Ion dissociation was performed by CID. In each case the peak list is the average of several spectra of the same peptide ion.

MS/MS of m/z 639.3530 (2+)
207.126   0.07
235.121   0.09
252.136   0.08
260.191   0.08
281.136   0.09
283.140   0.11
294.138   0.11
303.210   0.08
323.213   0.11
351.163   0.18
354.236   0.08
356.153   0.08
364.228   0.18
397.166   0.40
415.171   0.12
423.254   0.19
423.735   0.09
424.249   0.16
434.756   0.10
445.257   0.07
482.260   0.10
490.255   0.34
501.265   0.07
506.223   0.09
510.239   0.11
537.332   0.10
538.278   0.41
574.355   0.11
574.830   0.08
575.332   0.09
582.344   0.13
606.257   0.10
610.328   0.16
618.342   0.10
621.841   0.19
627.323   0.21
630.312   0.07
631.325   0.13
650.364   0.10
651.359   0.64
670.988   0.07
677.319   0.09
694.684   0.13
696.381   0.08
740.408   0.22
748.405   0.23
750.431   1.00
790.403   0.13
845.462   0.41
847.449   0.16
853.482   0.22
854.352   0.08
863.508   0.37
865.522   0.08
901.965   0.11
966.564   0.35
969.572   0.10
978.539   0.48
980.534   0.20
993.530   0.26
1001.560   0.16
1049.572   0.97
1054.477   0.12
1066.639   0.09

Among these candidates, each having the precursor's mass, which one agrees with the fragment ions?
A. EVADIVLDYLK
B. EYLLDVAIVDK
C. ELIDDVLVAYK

A, sequence EVADIVLDYLK.

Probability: 99%
Annotated peaks:
y6: 750.43
y9: 1049.57
y5: 651.36
y8: 978.54
y4: 538.28
b4-H2O: 397.17
y7: 863.51
b7: 740.41
b6: 627.32
y3: 423.25
b4: 415.17
b5-H2O: 510.24
y10^2+ isotope: 575.33
y2: 260.19
y10^2+: 574.83